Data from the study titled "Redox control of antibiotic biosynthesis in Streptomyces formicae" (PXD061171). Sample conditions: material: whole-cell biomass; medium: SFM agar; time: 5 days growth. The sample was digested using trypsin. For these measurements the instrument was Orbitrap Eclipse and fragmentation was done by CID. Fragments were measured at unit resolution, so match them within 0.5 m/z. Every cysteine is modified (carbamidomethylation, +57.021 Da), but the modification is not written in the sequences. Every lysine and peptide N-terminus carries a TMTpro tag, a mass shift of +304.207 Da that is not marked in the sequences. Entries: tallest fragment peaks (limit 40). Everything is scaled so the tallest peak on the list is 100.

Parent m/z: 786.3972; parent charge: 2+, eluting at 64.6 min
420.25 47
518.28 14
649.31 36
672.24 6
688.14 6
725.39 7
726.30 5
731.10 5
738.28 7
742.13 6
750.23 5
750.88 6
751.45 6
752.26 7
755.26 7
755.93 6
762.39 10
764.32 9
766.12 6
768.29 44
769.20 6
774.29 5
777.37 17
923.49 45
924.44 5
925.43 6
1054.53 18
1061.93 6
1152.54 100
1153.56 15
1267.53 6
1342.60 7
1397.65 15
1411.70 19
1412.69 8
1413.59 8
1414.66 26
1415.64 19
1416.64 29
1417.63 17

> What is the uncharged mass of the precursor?
Neutral mass = 2 × (m/z − 1.00728) = 1570.780 Da.

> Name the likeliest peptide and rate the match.
1. DGGDLYETIER: 0.99

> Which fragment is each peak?
518.28 [y4], 923.49 [y7], 1152.54 [y10], 420.25 [b1], 649.31 [b4], 762.39 [b5], 925.43 [b6], 1054.53 [b7], 1397.65 [b10], 777.37 [parent-H2O²⁺], 924.44 [y7 M+1], 1153.56 [y10 M+1]

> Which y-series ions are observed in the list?
y4, y7 and y10.

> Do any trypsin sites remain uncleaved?
None present.

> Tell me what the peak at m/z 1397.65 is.
mz=1397.65; ion=b10; description=the first 10 residues (DGGDLYETIE), charge 1+